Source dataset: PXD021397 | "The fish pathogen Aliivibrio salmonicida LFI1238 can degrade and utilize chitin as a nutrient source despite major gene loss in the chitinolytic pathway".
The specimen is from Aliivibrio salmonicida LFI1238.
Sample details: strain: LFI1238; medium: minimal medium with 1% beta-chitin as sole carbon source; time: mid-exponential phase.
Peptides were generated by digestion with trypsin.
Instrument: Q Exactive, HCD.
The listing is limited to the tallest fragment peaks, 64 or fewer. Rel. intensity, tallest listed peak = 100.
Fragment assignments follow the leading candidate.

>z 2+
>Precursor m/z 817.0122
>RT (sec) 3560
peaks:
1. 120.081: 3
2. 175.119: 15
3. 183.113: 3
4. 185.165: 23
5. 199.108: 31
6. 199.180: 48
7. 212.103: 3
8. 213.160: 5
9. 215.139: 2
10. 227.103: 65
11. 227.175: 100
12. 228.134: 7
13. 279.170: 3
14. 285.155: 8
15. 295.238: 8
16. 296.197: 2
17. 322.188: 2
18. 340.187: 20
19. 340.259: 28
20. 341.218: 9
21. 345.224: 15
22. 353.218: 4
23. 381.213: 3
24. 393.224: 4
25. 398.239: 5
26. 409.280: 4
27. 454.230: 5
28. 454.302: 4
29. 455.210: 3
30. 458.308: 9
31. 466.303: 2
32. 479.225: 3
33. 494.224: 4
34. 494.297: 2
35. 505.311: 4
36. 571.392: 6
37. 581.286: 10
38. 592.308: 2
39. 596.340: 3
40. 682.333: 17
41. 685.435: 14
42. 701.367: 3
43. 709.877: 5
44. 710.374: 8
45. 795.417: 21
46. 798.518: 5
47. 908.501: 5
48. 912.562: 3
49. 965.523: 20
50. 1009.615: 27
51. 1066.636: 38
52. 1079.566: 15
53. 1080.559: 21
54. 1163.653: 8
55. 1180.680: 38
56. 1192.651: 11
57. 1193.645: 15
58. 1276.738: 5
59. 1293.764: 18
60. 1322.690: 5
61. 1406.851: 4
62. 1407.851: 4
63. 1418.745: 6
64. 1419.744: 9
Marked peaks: y1 at 175.119, a2 at 199.180, int PN at 212.103, b2 at 227.175, int LN at 228.134, int LNG at 285.155, b3 at 340.259, int ILN at 341.218, y3 at 345.224, int ILNG at 398.239, int LILN at 454.302, y4 at 458.308, y9^2 at 505.311, y5 at 571.392, y6 at 685.435, y7 at 798.518, y8 at 912.562, y9 at 1009.615, y10 at 1066.636, y11-NH3 at 1163.653, y11 at 1180.680, y12-NH3 at 1276.738, y12 at 1293.764, y13 at 1406.851, y13 isotope at 1407.851
First choice: ILILNGPNLNLLGLR [0.99]
Calculated monoisotopic mass: 1632.0087 Da
Error: +0.7 ppm
Backbone bonds with an ion: 12 of 14
Taxon: Aliivibrio salmonicida
Neutral mass: 1632.010 Da
Order not shown by the fragments: G13-L14
Likely also present: VIPELNGLLTGMAFR (2+, m/z 815.95): b2 at 213.160, y2 at 322.188, y3 at 393.224, y5 at 581.286, y6 at 682.333, y7 at 795.417, y8 at 908.501, y9 at 965.523, y10 at 1079.566, y11 at 1192.651, y13 at 1418.745